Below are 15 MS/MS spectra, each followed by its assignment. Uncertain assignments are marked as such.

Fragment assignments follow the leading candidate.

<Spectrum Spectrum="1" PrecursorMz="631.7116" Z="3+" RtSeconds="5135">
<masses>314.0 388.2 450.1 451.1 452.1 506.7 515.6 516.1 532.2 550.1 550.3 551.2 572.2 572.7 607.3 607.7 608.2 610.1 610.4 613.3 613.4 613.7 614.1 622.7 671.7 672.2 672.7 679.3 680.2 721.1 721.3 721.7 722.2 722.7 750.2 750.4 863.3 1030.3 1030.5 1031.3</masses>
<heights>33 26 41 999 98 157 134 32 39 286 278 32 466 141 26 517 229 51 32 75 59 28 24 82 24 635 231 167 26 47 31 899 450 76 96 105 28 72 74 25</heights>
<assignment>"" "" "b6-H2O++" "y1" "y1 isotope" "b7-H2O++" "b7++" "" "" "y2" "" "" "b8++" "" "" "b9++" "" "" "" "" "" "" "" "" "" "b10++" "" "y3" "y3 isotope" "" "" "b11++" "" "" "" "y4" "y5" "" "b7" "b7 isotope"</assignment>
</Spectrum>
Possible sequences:
  [TMTpro]-S[Dehydrated]LDLDSIIAEVK[TMTpro]	long shot
  [TMTpro]-SLDLDS[Dehydrated]IIAEVK[TMTpro]	long shot
  [TMTpro]-SLD[Dehydrated]LDSIIAEVK[TMTpro]	long shot
  [TMTpro]-SLDLD[Dehydrated]SIIAEVK[TMTpro]	long shot

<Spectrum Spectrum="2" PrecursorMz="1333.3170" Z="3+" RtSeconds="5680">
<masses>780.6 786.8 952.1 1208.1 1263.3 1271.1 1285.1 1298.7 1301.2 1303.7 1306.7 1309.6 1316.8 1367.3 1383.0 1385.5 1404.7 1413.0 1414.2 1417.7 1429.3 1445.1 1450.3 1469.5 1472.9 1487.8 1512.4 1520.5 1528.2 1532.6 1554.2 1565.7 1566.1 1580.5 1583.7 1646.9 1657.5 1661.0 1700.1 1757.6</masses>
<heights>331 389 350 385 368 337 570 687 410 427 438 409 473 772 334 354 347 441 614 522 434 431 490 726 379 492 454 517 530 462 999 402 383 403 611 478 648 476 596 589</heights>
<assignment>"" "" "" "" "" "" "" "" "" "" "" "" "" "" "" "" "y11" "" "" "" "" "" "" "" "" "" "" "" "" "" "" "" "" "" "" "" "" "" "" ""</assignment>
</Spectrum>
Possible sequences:
  [TMTpro]-MADYSTVPPPSSGSAGGGGGGGGGGGVNDAFK[Glutaryl]DALQRAR isolated at M+1	toss-up

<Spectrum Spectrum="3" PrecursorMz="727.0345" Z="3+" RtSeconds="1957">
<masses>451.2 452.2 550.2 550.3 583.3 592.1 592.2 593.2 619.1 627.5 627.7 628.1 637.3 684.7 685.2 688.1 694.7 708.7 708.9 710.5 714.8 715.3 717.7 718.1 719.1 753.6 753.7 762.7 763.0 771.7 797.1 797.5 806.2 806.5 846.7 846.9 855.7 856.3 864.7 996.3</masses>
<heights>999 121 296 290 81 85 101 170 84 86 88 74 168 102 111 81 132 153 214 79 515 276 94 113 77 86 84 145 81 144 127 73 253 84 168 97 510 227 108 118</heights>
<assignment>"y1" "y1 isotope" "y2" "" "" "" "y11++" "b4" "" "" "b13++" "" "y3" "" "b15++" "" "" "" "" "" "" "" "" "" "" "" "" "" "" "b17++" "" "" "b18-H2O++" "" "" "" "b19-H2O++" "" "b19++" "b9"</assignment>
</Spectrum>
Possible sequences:
  [TMTpro]-GGSSS[Dehydrated]GGGYGSGGGGSSSVK[TMTpro]	long shot
  [TMTpro]-GGS[Dehydrated]SSGGGYGSGGGGSSSVK[TMTpro]	long shot
  [TMTpro]-GGSSSGGGYGS[Dehydrated]GGGGSSSVK[TMTpro]	long shot
  [TMTpro]-GGSS[Dehydrated]SGGGYGSGGGGSSSVK[TMTpro]	long shot

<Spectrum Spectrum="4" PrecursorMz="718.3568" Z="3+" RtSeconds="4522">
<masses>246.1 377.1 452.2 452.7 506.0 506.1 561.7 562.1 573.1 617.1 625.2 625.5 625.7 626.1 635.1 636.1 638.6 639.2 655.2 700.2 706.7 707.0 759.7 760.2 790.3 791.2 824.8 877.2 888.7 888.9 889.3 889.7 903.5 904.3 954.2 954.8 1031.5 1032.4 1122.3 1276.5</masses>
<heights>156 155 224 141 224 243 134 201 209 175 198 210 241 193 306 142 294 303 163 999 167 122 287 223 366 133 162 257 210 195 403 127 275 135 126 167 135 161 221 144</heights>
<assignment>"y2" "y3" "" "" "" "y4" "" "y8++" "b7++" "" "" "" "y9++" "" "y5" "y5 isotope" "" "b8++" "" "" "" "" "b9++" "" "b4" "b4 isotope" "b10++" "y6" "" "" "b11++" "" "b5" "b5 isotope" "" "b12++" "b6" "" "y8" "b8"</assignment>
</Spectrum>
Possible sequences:
  [TMTpro]-LQDEIQNMK[Glutaryl]EEMAR	very likely
Mods: a TMTpro tag on the N-terminus and glutarylation on K9
Order taken from the database: L1-E4, A13-R14

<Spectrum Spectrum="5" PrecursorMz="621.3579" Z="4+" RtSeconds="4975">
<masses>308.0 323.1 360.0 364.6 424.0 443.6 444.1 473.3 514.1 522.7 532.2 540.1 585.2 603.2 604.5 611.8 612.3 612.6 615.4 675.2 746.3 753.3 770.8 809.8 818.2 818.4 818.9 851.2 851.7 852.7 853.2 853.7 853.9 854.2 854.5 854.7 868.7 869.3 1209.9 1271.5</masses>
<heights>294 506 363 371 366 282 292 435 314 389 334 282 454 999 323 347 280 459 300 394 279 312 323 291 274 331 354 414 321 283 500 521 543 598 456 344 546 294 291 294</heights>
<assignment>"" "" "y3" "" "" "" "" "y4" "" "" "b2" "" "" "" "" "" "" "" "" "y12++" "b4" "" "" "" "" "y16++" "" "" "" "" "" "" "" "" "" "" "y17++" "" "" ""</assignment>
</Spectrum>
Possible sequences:
  [TMTpro]-QVTITGSAASISLAQYLINAR isolated at M+1	long shot

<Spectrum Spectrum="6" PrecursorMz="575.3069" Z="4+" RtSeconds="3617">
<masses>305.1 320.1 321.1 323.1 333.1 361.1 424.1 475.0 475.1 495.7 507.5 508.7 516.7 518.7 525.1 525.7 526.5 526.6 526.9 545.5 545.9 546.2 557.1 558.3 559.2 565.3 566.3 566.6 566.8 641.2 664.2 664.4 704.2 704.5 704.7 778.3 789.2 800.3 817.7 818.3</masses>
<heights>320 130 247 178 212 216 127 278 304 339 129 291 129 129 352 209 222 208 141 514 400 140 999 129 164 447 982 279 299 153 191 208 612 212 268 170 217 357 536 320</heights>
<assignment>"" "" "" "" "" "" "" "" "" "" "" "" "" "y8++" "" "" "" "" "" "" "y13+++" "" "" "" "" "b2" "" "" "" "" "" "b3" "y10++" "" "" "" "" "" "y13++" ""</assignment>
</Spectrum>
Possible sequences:
  [TMTpro]-IFVGGIK[Glutaryl]EDTEEHHLR	long shot
  [TMTpro]-LFVGGIK[Glutaryl]EDTEEHHLR	long shot

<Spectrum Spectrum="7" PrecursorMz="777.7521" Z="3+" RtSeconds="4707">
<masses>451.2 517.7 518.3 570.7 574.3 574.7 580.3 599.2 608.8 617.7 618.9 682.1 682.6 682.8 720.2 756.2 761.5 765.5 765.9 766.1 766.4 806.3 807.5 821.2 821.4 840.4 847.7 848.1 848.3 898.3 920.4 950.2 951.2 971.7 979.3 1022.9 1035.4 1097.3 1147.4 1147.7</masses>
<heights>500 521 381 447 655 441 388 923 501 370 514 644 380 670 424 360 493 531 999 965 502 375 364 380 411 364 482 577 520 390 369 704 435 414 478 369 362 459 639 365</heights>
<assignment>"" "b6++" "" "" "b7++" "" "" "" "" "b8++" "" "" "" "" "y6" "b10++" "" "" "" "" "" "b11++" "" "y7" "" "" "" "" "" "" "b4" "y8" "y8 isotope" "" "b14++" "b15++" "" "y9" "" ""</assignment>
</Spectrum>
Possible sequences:
  [TMTpro]-K[Glutaryl]LFIGGLSFETTDESLR	very likely
Mods: a TMTpro tag on the N-terminus and glutarylation on K1
Order taken from the database: K1-I4, T12-E14, L16-R17

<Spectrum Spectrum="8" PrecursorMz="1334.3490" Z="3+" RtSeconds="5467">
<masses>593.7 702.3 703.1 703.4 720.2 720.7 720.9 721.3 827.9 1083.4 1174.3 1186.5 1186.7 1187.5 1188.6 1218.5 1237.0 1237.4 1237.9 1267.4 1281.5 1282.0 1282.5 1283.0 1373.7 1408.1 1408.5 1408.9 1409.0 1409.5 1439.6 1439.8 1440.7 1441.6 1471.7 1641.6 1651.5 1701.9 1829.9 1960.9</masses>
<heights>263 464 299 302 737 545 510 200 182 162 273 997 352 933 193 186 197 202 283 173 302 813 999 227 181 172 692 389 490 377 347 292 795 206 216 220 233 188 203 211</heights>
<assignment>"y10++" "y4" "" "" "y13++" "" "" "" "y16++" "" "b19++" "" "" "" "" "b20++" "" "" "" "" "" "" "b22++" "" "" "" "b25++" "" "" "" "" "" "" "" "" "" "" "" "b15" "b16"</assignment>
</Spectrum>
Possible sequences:
  [TMTpro]-AGVEAAAEVAATEIK[Glutaryl]MEEESGAPGVPSGNGAPGPK[TMTpro]	toss-up

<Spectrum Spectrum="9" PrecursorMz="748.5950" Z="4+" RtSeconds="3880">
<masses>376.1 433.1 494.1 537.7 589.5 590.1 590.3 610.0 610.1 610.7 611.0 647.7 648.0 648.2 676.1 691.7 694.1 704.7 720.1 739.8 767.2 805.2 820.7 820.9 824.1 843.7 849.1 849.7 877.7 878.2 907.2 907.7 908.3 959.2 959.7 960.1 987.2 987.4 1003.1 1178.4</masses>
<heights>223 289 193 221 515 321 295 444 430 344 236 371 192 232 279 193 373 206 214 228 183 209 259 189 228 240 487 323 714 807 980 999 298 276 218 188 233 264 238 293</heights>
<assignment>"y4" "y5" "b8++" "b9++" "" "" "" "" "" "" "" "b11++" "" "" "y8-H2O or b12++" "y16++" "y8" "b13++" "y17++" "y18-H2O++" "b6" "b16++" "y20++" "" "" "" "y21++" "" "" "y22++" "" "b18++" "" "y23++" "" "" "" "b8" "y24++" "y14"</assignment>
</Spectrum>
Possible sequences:
  [TMTpro]-GGGGSFGYSYGGGSGGGFS[Dehydrated]ASSLGGGFGGGSR	long shot
  [TMTpro]-GGGGSFGYSYGGGSGGGFSAS[Dehydrated]SLGGGFGGGSR	long shot
  [TMTpro]-GGGGSFGYSYGGGSGGGFSASS[Dehydrated]LGGGFGGGSR	long shot

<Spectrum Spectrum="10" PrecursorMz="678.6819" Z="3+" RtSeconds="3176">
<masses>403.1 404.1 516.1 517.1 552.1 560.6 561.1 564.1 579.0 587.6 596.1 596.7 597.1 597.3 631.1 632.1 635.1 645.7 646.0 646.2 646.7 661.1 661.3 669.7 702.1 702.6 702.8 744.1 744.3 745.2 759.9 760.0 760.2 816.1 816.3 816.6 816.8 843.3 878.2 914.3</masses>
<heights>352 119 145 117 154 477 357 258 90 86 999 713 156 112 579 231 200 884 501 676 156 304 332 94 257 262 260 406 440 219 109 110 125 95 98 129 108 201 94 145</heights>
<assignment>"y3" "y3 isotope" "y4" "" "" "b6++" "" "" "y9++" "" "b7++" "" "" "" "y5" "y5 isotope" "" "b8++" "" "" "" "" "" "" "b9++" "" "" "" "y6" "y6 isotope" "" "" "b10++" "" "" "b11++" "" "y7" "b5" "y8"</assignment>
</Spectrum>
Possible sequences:
  [TMTpro]-EEDAEK[Glutaryl]AVIDLNNR	very likely
Mods: a TMTpro tag on the N-terminus and glutarylation on K6
Order taken from the database: E1-E5, N12-R14

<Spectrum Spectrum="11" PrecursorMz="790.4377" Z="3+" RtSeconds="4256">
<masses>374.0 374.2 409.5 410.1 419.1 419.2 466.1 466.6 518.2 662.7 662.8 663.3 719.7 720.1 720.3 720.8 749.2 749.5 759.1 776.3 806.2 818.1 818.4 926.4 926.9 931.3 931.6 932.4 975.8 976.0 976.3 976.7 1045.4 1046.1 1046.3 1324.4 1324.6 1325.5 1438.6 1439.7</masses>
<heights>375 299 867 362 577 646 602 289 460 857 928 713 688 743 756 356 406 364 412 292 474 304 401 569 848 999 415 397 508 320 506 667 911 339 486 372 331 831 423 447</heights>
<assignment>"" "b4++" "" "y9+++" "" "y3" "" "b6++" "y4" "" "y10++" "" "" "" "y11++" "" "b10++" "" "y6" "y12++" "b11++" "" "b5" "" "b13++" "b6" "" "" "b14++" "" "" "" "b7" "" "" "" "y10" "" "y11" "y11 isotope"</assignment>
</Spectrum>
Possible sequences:
  [TMTpro]-EANQAINPK[Glutaryl]LLQLVEDR	toss-up

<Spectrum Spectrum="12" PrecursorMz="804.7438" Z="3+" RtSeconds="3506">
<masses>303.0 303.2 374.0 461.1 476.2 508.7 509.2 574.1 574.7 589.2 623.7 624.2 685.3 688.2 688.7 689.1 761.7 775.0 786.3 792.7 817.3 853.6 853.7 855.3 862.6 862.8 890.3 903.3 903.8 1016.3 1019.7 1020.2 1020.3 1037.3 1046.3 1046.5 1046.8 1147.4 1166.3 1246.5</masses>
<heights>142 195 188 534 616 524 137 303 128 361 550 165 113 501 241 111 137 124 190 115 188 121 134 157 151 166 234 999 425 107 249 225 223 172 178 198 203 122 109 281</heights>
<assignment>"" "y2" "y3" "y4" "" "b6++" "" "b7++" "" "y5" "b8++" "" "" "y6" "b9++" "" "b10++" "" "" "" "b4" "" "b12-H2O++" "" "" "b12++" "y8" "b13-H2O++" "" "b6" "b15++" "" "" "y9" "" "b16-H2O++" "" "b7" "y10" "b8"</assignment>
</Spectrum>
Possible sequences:
  [TMTpro]-K[Glutaryl]NGVQAMVEFDSVQSAQR	very likely
Mods: a TMTpro tag on the N-terminus and glutarylation on K1
Order taken from the database: K1-V4, Q5-A6, D11-S12, Q17-R18

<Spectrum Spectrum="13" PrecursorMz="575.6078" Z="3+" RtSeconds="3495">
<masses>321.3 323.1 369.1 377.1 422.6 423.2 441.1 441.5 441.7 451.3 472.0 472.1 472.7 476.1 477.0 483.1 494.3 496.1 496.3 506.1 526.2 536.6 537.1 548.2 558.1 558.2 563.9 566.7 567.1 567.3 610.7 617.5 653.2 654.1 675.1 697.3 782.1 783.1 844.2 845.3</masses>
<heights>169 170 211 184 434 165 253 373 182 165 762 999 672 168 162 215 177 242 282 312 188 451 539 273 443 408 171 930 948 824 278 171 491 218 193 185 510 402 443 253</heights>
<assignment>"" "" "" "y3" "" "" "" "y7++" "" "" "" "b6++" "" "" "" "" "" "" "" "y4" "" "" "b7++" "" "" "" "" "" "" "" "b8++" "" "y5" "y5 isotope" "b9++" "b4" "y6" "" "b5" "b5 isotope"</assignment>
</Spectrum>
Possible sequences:
  [TMTpro]-N[Deamidated]GYGFVEFEDSR	very likely
Mods: a TMTpro tag on the N-terminus and deamidation on N1
Order taken from the database: N1-G4, D10-R12

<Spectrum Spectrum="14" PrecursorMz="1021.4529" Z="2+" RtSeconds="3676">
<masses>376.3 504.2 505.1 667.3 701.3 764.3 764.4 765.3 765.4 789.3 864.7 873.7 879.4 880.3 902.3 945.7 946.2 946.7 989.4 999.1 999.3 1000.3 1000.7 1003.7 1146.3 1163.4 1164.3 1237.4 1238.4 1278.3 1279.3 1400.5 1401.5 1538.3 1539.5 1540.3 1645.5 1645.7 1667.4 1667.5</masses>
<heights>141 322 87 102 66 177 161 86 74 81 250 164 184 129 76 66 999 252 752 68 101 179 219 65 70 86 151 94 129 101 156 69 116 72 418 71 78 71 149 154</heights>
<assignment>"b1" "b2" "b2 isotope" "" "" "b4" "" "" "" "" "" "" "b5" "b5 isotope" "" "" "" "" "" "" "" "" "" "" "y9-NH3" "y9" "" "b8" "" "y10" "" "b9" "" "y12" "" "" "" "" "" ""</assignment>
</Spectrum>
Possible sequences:
  [TMTpro]-AQPYDPNFYDETYD	very likely
Mods: a TMTpro tag on the N-terminus
Order taken from the database: P3-Y4, P6-F8, D10-D14

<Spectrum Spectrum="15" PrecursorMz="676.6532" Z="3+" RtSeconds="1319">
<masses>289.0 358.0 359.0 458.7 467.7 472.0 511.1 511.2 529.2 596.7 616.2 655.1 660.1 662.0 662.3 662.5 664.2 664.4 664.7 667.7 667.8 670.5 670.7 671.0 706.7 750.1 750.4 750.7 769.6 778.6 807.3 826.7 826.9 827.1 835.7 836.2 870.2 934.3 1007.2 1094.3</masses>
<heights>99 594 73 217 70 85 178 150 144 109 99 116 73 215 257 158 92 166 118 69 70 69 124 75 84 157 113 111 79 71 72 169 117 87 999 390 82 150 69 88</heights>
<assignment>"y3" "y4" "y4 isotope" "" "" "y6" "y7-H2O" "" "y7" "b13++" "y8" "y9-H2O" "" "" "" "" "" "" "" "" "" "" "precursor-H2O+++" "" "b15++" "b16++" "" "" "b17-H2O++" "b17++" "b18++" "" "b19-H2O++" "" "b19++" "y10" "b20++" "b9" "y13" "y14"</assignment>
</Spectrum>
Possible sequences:
  [TMTpro]-GGSGGGGSISGGGYGSGGGS[Dehydrated]GGR	long shot

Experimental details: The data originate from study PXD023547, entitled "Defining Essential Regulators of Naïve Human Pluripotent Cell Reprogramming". Organism: Homo sapiens. Sample details: material: pluripotent stem cell chromatin; extract: anti-PCGF3+5 chromatin immunoprecipitation (RIME). Digested with trypsin. Tandem mass spectra were obtained on Orbitrap Fusion Lumos by means of CID fragmentation. Fragments were measured at unit resolution, so match them within 0.5 m/z.